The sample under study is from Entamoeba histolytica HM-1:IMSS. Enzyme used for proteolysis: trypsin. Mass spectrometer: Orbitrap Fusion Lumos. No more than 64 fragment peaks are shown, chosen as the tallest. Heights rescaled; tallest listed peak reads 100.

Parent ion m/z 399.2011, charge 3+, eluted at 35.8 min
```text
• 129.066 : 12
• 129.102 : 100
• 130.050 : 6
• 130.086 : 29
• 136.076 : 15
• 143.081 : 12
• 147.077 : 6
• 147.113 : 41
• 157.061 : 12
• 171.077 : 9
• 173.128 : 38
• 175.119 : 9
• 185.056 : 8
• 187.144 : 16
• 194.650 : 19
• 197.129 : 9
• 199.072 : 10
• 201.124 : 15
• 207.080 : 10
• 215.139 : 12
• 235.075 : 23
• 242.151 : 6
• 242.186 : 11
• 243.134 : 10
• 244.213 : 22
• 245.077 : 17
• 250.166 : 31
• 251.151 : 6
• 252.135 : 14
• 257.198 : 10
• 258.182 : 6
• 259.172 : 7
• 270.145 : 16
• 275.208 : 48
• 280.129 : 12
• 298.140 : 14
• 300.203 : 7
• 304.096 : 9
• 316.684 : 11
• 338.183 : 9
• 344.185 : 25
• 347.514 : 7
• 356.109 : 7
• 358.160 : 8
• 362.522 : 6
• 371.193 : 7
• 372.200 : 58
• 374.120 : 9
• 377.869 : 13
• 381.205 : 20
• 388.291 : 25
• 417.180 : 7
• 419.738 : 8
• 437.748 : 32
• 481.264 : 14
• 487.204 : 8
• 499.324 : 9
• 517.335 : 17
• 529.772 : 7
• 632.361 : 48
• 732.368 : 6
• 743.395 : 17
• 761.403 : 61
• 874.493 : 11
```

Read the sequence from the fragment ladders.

Precursor m/z 399.2011 at 3+ works out to 1194.581 Da neutral mass.

The y series goes from the C-terminus, and its starting value is water plus a proton (19.018):
y1 147.113: +128.095 = K
y2 275.208: +128.095 = K
y3 388.291: +113.083 = L/I
y4 517.335: +129.044 = E
y5 632.361: +115.026 = D
y6 761.403: +129.042 = E
y7 874.493: +113.090 = L/I
Gap from the last y ion to MH+: 321.10 = unidentified residues

Together the steps give [gap 321.10]LEDELKK, with each open stretch written as its mass. L stands for leucine or isoleucine, which have the same mass.

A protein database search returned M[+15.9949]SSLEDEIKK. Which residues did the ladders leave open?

M[+15.9949]SS weighs 321.099, for the gap of 321.10.
Total: 1194.580 Da calculated, 1194.581 Da from the precursor.

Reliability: 99%
Identified fragments: 147.11 (y1+), 275.21 (y2+), 388.29 (y3+), 194.65 (y3++), 517.34 (y4+), 259.17 (y4++), 632.36 (y5+), 316.68 (y5++), 761.40 (y6+), 381.21 (y6++), 874.49 (y7+), 437.75 (y7++), 481.26 (y8++), 235.08 (b2+), 129.10 (y1-H2O+), 130.09 (y1-NH3+), 257.20 (y2-H2O+), 258.18 (y2-NH3+), 499.32 (y4-H2O+), 250.17 (y4-H2O++), 743.40 (y6-H2O+), 372.20 (y6-H2O++), 171.08 (b2-CH4SO+), 304.10 (b3-H2O+), 371.19 (b4-CH4SO+), 417.18 (b4-H2O+), 207.08 (a2+), 377.87 (parent-CH4SO+++), 173.13 (int SL-CO), 201.12 (int SL), 215.14 (int LE-CO), 242.19 (int IK), 243.13 (int LE), 245.08 (int ED), 356.11 (int EDE-H2O), 358.16 (int LED), 374.12 (int EDE), 487.20 (int LEDE)